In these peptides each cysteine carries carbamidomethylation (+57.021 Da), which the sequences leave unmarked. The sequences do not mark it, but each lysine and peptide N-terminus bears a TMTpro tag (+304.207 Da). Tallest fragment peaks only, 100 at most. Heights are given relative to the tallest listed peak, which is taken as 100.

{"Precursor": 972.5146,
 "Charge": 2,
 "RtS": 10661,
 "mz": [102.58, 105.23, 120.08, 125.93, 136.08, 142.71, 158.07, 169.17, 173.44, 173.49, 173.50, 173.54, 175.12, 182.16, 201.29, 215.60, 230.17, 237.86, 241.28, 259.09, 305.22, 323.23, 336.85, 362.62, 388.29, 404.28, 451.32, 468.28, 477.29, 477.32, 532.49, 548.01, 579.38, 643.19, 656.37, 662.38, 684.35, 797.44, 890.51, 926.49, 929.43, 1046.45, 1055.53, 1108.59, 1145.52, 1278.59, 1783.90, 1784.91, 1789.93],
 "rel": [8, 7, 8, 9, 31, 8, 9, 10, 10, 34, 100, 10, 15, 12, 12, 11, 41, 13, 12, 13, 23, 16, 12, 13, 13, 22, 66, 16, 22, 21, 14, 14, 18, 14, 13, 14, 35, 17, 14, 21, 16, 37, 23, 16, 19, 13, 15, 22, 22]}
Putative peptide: YSEIEEFYQK (prob. 0.99)
Monoisotopic mass: 1943.0173 Da; Error: -1.4 ppm; Intensity explained: 28%; Backbone bonds with an ion: 7 of 9; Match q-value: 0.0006; Organism: Mus musculus; Residues the ladder does not order: S2-E3, F7-Y8
Fragment assignments:
m/z 120.08: imm(F)
m/z 136.08: imm(Y)
m/z 305.22: intact tag
m/z 451.32: y1
m/z 468.28: b1
m/z 579.38: y2
m/z 656.37: a3
m/z 684.35: b3
m/z 797.44: b4
m/z 926.49: b5
m/z 1055.53: b6

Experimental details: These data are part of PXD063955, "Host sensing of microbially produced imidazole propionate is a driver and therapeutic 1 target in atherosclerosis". Species sampled: Mus musculus. The digestion used trypsin. Fragment spectra were generated by HCD and measured on Orbitrap Fusion.